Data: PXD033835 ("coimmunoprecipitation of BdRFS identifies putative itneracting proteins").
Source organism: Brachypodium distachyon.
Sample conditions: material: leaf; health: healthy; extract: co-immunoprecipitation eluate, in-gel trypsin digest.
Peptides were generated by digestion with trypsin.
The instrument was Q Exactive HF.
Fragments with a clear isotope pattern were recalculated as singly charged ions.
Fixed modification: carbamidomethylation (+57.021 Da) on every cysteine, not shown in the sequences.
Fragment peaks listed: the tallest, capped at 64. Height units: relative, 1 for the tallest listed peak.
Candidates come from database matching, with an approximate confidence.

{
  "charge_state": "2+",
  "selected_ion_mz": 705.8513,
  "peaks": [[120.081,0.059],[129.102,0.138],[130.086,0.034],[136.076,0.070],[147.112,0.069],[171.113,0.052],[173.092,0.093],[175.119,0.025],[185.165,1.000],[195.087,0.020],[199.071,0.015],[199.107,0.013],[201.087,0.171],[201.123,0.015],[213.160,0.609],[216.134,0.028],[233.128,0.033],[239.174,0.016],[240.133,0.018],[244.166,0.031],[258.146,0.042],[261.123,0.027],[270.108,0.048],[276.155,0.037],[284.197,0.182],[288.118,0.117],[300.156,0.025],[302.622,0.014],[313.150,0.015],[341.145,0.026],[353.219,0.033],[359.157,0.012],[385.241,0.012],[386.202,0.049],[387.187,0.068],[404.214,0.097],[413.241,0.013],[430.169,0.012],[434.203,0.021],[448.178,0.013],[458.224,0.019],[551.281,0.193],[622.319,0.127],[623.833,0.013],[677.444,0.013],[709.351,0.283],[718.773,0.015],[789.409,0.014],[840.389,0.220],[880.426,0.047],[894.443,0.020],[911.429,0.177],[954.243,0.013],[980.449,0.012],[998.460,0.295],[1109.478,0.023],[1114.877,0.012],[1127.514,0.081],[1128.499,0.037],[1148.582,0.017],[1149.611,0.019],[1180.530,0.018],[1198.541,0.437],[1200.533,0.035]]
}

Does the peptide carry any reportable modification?
None.

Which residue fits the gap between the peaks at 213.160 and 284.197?
The step is 71.037; alanine (A) has residue mass 71.037 and matches it.

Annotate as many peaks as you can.
| m/z | ion |
|---|---|
| 120.081 | imm F |
| 129.102 | y1-H2O |
| 130.086 | y1-NH3 |
| 147.112 | y1 |
| 171.113 | internal VA |
| 173.092 | internal AE-CO |
| 185.165 | a2 |
| 201.087 | internal AE |
| 213.160 | b2 |
| 258.146 | y2-H2O |
| 270.108 | internal AES-H2O |
| 276.155 | y2 |
| 284.197 | b3 |
| 288.118 | internal AES |
| 300.156 | internal VAE |
| 359.157 | internal AESA |
| 386.202 | y3-H2O |
| 387.187 | y3-NH3 |
| 404.214 | y3 |
| 413.241 | b4 |
| 434.203 | internal SAFQ |
| 551.281 | y4 |
| 622.319 | y5 |
| 709.351 | y6 |
| 840.389 | y7 |
| 911.429 | y8 |
| 980.449 | y9-H2O |
| 998.460 | y9 |
| 1180.530 | y11-H2O |
| 1198.541 | y11 |

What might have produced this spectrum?
LVAESAMSAFQEK (confident)

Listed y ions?
y1, y2, y3, y4, y5, y6, y7, y8, y9 and y11.

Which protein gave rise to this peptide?
Uncharacterized protein (LOC100843983, I1HZG4), residues 17 to 29.

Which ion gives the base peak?
For m/z 185.165, the assignment is a2: the first 2 residues (LV), charge 1+, minus CO.

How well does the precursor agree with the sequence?
We calculate m/z 705.8503, so the error is +1.4 ppm.